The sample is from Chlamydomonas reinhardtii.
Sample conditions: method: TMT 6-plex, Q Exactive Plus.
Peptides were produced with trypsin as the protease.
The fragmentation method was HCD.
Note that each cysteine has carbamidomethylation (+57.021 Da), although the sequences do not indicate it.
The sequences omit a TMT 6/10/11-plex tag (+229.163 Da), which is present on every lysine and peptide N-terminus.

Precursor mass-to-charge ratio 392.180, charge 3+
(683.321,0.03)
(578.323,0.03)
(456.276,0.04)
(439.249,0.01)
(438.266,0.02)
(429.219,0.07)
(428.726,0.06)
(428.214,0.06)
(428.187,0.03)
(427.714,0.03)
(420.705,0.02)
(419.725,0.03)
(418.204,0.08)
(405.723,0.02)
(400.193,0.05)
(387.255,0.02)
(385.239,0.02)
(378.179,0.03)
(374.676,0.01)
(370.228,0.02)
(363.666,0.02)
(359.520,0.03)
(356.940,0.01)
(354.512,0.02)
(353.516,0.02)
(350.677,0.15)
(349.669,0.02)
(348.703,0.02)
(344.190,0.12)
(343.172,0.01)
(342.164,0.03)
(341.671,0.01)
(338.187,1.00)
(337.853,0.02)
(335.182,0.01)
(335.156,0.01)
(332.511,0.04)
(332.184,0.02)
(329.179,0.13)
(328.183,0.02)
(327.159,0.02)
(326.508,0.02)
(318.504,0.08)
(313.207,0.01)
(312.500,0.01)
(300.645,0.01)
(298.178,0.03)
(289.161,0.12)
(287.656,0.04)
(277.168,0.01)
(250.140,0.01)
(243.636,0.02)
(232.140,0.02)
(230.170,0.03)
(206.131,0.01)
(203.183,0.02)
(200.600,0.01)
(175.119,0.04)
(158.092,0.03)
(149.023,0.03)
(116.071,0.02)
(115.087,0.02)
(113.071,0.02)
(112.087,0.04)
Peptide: M[Oxidation]GS[Phospho]REGGR - 99%
Modifications: oxidation on M1 and phosphorylation on S3
Chemical formula: C39[13C]4H77N15[15N]O18PS
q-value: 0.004
Species: Chlamydomonas reinhardtii
Observed mass: 1173.518 Da
Order not shown by the fragments: M1-S3
Annotated peaks: 350.677: y7-H3PO4^2, 289.161: y3, 418.204: y4, 400.193: y4-H2O, 112.087: R-NH3 immonium, 287.656: y5^2, 175.119: y1, 230.170: cleaved tag, 158.092: y1-NH3, 359.520: parent-H3PO4^3, 232.140: y2, 370.228: b2-CH4SO, 200.600: y4-H2O^2